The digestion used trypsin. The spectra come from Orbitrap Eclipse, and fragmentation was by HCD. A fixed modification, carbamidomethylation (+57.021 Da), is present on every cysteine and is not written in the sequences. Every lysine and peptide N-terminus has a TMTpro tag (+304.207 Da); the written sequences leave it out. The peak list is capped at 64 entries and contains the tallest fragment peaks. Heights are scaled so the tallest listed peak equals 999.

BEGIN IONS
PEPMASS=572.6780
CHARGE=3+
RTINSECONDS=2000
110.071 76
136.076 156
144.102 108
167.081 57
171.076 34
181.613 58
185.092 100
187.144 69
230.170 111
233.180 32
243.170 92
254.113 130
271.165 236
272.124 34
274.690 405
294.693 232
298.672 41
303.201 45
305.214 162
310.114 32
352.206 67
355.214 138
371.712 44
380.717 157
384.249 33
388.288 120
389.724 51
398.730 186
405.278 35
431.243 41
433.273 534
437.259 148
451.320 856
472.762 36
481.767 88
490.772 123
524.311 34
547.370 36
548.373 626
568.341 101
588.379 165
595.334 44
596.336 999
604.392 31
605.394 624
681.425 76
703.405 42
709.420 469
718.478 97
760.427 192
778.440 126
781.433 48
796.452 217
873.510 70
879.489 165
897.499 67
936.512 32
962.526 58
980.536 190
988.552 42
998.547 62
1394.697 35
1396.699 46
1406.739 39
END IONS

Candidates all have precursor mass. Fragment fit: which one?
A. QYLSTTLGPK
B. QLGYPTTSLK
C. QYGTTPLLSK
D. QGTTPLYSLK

A = QYLSTTLGPK. The b and y ion matches total 12 for A, 2 for B, 3 for C and 2 for D.

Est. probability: 0.99
Interpreted peaks: 136.076 Y immonium; 274.690 y2^2; 303.201 y3^2; 305.214 tag ion; 405.278 a1; 433.273 b1; 451.320 y1; 548.373 y2; 568.341 a2; 596.336 b2; 605.394 y3; 681.425 a3; 709.420 b3; 718.478 y4; 778.440 b4-18; 796.452 b4; 879.489 b5-18; 897.499 b5; 980.536 b6-18; 998.547 b6